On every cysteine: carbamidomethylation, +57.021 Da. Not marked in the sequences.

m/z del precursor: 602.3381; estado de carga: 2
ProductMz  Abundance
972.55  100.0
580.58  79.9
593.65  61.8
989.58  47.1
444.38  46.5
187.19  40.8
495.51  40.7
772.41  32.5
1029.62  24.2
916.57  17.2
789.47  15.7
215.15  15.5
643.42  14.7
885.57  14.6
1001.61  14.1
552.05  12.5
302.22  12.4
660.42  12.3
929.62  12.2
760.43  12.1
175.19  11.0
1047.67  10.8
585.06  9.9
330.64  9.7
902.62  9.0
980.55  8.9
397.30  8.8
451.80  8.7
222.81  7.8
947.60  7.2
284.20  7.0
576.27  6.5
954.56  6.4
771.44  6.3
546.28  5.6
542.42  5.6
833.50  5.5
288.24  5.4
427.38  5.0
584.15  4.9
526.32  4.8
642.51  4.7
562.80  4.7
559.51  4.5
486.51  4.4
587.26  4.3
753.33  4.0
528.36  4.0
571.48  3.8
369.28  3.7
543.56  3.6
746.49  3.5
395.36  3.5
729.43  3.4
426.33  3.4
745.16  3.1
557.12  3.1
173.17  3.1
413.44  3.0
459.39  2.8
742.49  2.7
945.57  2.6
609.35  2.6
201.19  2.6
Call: TISIETDRLR
Confidence: 0.99
Alternative assignments: none found
PTMs: none
Molecular formula: C50H90N16O18
Theoretical neutral mass: 1202.6619 Da
Precursor mass error: -0.2 ppm
Intensity explained: 74%
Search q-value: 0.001
Neutral mass: 1202.662 Da
Annotated peaks: y1 at 175.19, y2 at 288.24, y3 at 444.38, y4 at 559.51, y5 at 660.42, y5^2 at 330.64, y6 at 789.47, y6^2 at 395.36, y7 at 902.62, y7^2 at 451.80, y8 at 989.58, y8^2 at 495.51, y9^2 at 552.05, b2 at 215.15, b3 at 302.22, b7 at 760.43, b8 at 916.57, b9 at 1029.62, y3-H2O at 426.33, y3-NH3 at 427.38, y4-NH3 at 542.42, y5-H2O at 642.51, y5-NH3 at 643.42, y6-H2O at 771.44, y6-NH3 at 772.41, y7-NH3 at 885.57, y8-NH3 at 972.55, b3-H2O at 284.20, b4-H2O at 397.30, b5-H2O at 526.32, b7-H2O at 742.49, a2 at 187.19, a9 at 1001.61, precursor-H2O^2 at 593.65

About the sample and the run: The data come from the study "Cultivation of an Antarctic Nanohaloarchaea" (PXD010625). Experimental condition: run type: fraction series; organism: Candidatus Nanohaloarchaeum antarcticus with Halorubrum lacusprofundi (enrichment co-culture); material: cells (whole cell protein extract); extract: SDS-PAGE gel slice, in-gel trypsin digest; fraction: gel slice 175-315 kDa. Digestion enzyme: trypsin. The data come from Orbitrap Fusion Lumos. Low-resolution MS/MS; allow 0.5 m/z on fragment masses.